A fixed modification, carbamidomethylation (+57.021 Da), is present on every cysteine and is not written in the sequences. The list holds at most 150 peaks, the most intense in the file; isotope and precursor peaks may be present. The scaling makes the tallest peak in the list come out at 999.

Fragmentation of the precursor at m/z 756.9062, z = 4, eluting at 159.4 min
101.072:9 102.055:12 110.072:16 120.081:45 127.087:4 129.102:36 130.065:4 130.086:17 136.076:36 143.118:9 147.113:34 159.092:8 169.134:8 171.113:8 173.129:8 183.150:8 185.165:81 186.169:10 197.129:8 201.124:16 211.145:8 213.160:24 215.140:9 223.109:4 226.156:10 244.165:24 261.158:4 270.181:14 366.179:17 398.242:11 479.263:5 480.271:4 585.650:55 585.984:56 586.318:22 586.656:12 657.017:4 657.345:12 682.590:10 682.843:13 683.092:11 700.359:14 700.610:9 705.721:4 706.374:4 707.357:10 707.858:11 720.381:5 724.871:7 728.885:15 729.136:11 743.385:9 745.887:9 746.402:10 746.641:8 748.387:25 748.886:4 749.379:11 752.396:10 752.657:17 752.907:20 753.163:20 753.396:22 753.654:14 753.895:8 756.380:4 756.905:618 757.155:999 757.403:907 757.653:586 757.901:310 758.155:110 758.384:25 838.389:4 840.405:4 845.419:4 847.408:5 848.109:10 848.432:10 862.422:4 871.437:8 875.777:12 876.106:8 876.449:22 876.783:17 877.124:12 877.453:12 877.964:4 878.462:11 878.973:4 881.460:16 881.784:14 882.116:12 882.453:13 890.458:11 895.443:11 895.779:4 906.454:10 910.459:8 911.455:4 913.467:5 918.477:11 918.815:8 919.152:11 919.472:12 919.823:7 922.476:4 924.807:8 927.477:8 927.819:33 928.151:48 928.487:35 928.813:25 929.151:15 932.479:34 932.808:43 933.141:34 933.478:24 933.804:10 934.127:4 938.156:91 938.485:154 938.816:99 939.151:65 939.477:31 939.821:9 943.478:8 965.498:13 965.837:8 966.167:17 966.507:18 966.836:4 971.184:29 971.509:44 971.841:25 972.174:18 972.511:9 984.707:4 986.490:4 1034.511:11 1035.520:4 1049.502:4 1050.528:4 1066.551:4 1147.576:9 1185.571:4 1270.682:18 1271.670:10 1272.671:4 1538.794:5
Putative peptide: LVGLTGTREEVDQVARAYRVYYSPGPK
Chance of being right: 0.90
Mods: none | Elemental formula: C135H214N38O41 | Mass error: +4.2 ppm | Organism: Homo sapiens
Explained peaks:
mz,ion
757.155,precursor⁴⁺ M+1
757.403,precursor⁴⁺ M+2
756.905,precursor⁴⁺
757.653,precursor⁴⁺ M+3
938.485,y25³⁺ M+1
938.816,y25³⁺ M+2
938.156,y25³⁺
185.165,a2
939.151,y25³⁺ M+3
585.984,y15³⁺ M+1
585.650,y15³⁺
928.151,b25³⁺ M+1
129.102,y1-H2O
136.076,immonium Y
928.487,b25³⁺ M+2
147.113,y1
927.819,b25³⁺
971.184,y26³⁺
928.813,b25³⁺ M+3
213.160,b2
244.165,y2
876.449,b23³⁺
586.318,y15³⁺ M+2
752.907,precursor-NH3⁴⁺ M+1
753.163,precursor-NH3⁴⁺ M+2
1270.682,b12
752.657,precursor-NH3⁴⁺
876.783,b23³⁺ M+1
130.086,y1-NH3
881.460,y23³⁺
728.885,y12²⁺
270.181,b3
586.656,y15³⁺ M+3
102.055,immonium E
877.124,b23³⁺ M+2
877.453,b23³⁺ M+3
398.242,y4
186.169,a2 M+1
752.396,precursor-H2O⁴⁺
226.156,y2-H2O
215.140,internal LT
101.072,immonium Q
143.118,internal GL-CO
197.129,internal LT-H2O
910.459,y8
171.113,internal GL
720.381,y12-NH3²⁺
1066.551,y9
657.017,y17³⁺
705.721,b19³⁺
911.455,y8 M+1

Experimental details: The analysed material came from Homo sapiens. Sample conditions: method: Q Exactive, LC-MS/MS. Cleavage enzyme: trypsin. Fragmentation mode: HCD.